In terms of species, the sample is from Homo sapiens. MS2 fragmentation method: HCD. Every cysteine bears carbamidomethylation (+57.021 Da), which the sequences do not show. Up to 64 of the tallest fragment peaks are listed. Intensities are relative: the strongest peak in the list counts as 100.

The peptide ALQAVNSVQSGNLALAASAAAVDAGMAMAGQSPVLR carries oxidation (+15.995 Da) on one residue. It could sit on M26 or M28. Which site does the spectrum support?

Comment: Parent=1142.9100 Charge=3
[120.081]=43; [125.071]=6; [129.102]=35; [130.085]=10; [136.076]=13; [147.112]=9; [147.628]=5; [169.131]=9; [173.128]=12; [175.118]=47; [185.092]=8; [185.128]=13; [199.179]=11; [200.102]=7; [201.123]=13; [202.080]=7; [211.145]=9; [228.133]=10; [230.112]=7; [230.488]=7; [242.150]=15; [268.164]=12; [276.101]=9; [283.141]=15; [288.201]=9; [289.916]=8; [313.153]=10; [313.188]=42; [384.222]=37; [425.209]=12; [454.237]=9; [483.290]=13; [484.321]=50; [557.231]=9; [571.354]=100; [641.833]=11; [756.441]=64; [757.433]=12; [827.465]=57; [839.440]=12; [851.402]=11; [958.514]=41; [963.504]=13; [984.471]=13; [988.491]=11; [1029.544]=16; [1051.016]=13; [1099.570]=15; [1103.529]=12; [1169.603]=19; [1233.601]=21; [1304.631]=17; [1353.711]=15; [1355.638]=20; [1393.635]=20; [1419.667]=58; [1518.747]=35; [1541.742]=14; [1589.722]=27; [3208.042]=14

Ion evidence (y9 at 958.514 and y10 at 1029.544) fits M26, not M28. The modified site is M26, giving ALQAVNSVQSGNLALAASAAAVDAGM[Oxidation]AMAGQSPVLR.

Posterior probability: 99%
Ions assigned: 175.118 -> y1, 185.092 -> int SP, 185.128 -> b2, 200.102 -> int QA, 202.080 -> int NS, 228.133 -> int VQ, 230.112 -> int AAS, 242.150 -> int LQ, 276.101 -> int AGM[Oxidation], 288.201 -> y2, 313.188 -> b3, 384.222 -> b4, 483.290 -> b5, 484.321 -> y4, 571.354 -> y5, 756.441 -> y7, 827.465 -> y8, 958.514 -> y9, 1029.544 -> y10, 1169.603 -> b12, 1233.601 -> y12, 1304.631 -> y13, 1353.711 -> b14, 1419.667 -> y14, 1518.747 -> y15